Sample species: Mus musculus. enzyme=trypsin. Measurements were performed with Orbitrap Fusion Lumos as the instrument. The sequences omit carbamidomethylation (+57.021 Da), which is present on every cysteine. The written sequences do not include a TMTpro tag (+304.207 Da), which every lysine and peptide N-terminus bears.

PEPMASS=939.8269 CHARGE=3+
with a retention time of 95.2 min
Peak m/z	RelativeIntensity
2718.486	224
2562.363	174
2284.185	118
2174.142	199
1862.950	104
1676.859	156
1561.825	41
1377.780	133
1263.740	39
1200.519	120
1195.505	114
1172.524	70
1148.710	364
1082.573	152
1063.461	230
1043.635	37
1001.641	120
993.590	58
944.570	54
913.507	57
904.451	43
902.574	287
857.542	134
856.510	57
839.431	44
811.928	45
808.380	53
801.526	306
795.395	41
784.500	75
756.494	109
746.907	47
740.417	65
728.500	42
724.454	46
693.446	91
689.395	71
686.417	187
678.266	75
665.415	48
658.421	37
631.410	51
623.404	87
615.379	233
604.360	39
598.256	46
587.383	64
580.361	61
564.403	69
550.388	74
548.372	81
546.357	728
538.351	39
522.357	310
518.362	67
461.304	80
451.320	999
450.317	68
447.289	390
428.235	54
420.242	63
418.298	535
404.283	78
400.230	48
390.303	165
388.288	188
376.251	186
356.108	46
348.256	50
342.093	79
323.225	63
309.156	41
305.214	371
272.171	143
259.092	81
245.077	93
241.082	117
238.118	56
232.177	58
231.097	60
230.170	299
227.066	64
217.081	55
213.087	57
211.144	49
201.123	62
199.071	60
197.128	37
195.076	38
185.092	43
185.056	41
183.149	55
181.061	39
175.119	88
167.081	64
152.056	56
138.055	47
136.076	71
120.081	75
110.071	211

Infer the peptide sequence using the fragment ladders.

With a charge of 3+, the precursor at m/z 939.8269 amounts to 2816.459 Da as a neutral molecule.

y series | from C-terminus | start H2O + H+ (19.018):
y1 175.119: +156.101 = R
y2 272.171: +97.052 = P
y4 801.526: +529.355 = a gap (could be K(+304.21) + P, in either order)
y5 902.574: +101.048 = T
y6 1001.641: +99.067 = V
y7 1148.710: +147.069 = F
y8 1263.740: +115.030 = D
y9 1377.780: +114.040 = N
Interval from the last y ion to the full peptide (MH+): 1439.69 = a gap of unknown composition

b series (read from the N-terminus; start 1.007, a proton):
b1 418.298: +417.291 = L/I with the terminal +304.21
b2 546.357: +128.059 = Q
b4 756.494: +210.137 = a gap (could be L/I + P, in either order)
b5 857.542: +101.048 = T
b6 944.570: +87.028 = S
b7 1043.635: +99.065 = V

From b 1043.635, y 1377.780 and the neutral mass: 397.06 = a gap of unknown composition

Putting the steps together: LQ[gap 210.137]TSV[gap 397.06]NDFVT[gap 529.355]PR. This is not a full sequence. Each L may be isoleucine.

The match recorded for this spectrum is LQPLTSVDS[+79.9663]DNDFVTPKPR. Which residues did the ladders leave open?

210.137 = PL (calculated 210.137)
397.06 = DS[+79.9663]D (calculated 397.052)
529.355 = PK[+304.2071] (calculated 529.355)
The peptide's calculated mass is 2816.461 Da.

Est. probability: 99%
Fragment assignments: y1 at 175.119; y2 at 272.171; y4 at 801.526; y5 at 902.574; y6 at 1001.641; y7 at 1148.710; y8 at 1263.740; y9 at 1377.780; y9++ at 689.395; y10++ at 746.907; b1 at 418.298; b2 at 546.357; b4 at 756.494; b5 at 857.542; b6 at 944.570; b7 at 1043.635; y4-NH3 at 784.500; y11-H3PO4 at 1561.825; y12-H3PO4 at 1676.859; y14-H3PO4 at 1862.950; y17-H3PO4 at 2174.142; a1 at 390.303; a2 at 518.362; a4 at 728.500; internal TPK at 631.410; F immonium at 120.081; intact tag at 305.214